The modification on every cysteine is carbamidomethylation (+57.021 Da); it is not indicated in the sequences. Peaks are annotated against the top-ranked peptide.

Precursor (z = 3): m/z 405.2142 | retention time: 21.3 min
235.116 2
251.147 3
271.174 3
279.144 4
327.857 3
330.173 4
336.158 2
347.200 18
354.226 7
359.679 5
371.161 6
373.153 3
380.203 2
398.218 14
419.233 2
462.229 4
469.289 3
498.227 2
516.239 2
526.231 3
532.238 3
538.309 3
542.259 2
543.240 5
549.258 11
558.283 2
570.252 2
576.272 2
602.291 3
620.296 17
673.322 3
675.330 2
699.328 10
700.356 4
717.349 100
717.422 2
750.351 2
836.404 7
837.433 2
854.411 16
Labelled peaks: 347.200 = y3 +TAR | 462.229 = y4 +D | 549.258 = y5 +S | 620.296 = y6 +A | 717.349 = y7 +P | 854.411 = y8 +H | 330.173 = y3-NH3 | 532.238 = y5-NH3 | 602.291 = y6-H2O | 699.328 = y7-H2O | 836.404 = y8-H2O | 235.116 = int(HP) | 251.147 = int(LH) | 398.218 = int(FLH) | 543.240 = int(PASDTA)
Possible identities:
  VFLHPASDTAR: almost certain
PTMs: none | Elemental formula: C54H84N16O16 | Theoretical neutral mass: 1212.6251 Da | Bond coverage: 6 of 10 | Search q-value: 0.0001 | From protein: Methionine import ATP-binding protein MetN (metN, Q9A502) | Protein's organism: Caulobacter vibrioides

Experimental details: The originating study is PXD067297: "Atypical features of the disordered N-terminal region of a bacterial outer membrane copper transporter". The sample comes from Caulobacter vibrioides NA1000. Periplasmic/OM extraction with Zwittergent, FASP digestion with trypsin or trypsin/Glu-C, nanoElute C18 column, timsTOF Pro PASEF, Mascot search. Conditions of this sample: strain: NA1000; medium: PYE. Protease for the digest: trypsin. These spectra were measured on timsTOF Pro.